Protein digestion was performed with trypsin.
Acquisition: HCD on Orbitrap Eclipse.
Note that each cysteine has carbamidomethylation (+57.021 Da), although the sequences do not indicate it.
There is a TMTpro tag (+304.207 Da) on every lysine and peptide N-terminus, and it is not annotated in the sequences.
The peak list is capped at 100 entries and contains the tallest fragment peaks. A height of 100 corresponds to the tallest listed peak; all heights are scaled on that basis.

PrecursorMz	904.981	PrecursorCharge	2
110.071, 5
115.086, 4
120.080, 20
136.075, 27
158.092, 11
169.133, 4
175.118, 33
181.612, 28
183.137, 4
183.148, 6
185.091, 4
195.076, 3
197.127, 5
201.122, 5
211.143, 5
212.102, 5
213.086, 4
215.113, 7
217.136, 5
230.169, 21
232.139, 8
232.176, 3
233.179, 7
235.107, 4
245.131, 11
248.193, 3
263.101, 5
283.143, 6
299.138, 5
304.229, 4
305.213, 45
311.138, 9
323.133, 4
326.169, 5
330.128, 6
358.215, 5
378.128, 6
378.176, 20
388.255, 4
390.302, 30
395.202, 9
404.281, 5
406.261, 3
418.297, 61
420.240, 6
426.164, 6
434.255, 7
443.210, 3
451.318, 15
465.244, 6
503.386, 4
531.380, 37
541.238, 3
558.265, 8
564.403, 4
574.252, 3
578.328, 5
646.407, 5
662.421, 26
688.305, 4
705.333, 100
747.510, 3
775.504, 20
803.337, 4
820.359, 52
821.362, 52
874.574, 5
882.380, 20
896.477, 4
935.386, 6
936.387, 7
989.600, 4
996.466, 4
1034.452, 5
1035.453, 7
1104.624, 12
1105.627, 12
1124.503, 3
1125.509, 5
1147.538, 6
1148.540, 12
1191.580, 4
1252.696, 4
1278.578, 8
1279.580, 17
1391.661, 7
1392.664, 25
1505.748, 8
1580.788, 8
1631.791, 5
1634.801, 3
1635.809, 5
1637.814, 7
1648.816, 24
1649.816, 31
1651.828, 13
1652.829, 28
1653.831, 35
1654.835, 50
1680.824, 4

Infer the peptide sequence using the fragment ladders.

The precursor appears at m/z 904.981 with charge 2+; its neutral mass is 1807.947 Da.

We read the y series from the C-terminus, starting from water plus a proton (19.018):
y1 175.118: +156.100 = R
y2 232.139: +57.021 = G
y3 395.202: +163.063 = Y
y4 558.265: +163.063 = Y
y5 705.333: +147.068 = F
y6 820.359: +115.026 = D
y7 935.386: +115.027 = D
y8 1034.452: +99.066 = V
y9 1147.538: +113.086 = L/I
y10 1278.578: +131.040 = M
y11 1391.661: +113.083 = L/I
Last y -> MH+ (whole peptide): 417.29 = L/I with the terminal +304.21

b ladder (N-terminus first), start = proton (1.007):
b1 418.297: +417.290 = L/I with the terminal +304.21
b2 531.380: +113.083 = L/I
b3 662.421: +131.041 = M
b4 775.504: +113.083 = L/I
b5 874.574: +99.070 = V
b6 989.600: +115.026 = D
b7 1104.624: +115.024 = D

We match the spectrum to LIMLVDDFYYGR, calculated mass 1807.950 Da. Note that the steps do not separate L from I.

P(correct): 0.99
Explained peaks: y1 at 175.118 | y2 at 232.139 | y3 at 395.202 | y4 at 558.265 | y5 at 705.333 | y6 at 820.359 | y7 at 935.386 | y8 at 1034.452 | y9 at 1147.538 | y10 at 1278.578 | y11 at 1391.661 | b1 at 418.297 | b2 at 531.380 | b3 at 662.421 | b4 at 775.504 | b5 at 874.574 | b6 at 989.600 | b7 at 1104.624 | y1-NH3 at 158.092 | y2-NH3 at 215.113 | y3-NH3 at 378.176 | y4-NH3 at 541.238 | y5-NH3 at 688.305 | y6-NH3 at 803.337 | a1 at 390.302 | a2 at 503.386 | a4 at 747.510 | internal IM-CO at 217.136 | internal DF-CO at 235.107 | internal IM at 245.131 | internal DF at 263.101 | internal FY-CO at 283.143 | internal FY at 311.138 | internal VDD at 330.128 | internal IML at 358.215 | internal DDF at 378.128 | internal DFY at 426.164 | internal LVDD at 443.210 | immonium F at 120.080 | immonium Y at 136.075 | cleaved tag at 305.213 | y6 13C at 821.362 | y7 13C at 936.387 | b7 13C at 1105.627